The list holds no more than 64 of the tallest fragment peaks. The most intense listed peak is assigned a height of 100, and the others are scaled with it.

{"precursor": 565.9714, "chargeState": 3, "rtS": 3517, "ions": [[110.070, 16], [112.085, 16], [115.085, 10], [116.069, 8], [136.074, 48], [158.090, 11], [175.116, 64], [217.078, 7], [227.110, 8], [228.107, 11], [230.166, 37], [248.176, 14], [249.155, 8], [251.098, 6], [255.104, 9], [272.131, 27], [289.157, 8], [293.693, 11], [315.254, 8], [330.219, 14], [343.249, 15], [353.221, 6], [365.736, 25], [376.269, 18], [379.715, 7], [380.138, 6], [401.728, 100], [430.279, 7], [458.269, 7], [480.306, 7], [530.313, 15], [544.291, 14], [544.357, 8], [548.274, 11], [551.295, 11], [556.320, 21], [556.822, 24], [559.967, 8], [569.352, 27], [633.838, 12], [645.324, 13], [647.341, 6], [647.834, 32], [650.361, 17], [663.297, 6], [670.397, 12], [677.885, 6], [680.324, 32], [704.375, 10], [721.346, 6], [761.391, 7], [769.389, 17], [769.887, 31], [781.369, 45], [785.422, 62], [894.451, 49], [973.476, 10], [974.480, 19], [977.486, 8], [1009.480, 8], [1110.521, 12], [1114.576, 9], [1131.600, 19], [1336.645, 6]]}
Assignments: 112.09 Imm-R-NH3; 136.07 Imm-Y; 158.09 y1-NH3; 175.12 y1; 217.08 TD internal; 230.17 whole tag; 272.13 y2-NH3; 289.16 y2; 293.69 b3++; 315.25 a1; 343.25 b1; 380.14 TDY internal; 401.73 b5++; 430.28 b2; 458.27 b6++; 548.27 y4-NH3; 559.97 p-H2O+++; 569.35 b3-NH3; 647.83 b9++; 663.30 y5-NH3; 670.40 b4-NH3; 680.32 y5; 704.38 b10++; 761.39 b11++; 781.37 y6; 785.42 b5-NH3; 894.45 y7; 1009.48 y8; 1110.52 y9; 1114.58 b8-NH3; 1131.60 b8
Top candidate: (tmt)-LSRTDLTDYLNR [99%]
Molecular formula: C70[13C]4H123N20[15N]O24; Calculated mass: 1694.9154 Da; Error: -13.6 ppm; Cleavages seen: 11 of 11; Protein: Cytochrome b-c1 complex subunit 1, mitochondrial (Uqcrc1, Q9CZ13); Taxon: Mus musculus; Observed mass: 1694.892 Da

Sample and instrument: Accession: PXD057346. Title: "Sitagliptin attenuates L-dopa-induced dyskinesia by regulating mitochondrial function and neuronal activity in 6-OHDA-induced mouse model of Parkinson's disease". Derived from Mus musculus. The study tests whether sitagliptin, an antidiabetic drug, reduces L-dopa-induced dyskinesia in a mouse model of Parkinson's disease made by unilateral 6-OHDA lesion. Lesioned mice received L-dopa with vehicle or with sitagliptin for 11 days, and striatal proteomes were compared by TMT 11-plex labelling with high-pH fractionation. Conditions of this sample: run type: fraction series; material: striatum; mixed conditions: vehicle + L-dopa and sitagliptin + L-dopa; fraction: fraction 05. The peptides come from proteins digested with trypsin. Measured on Orbitrap Exploris 240 (HCD).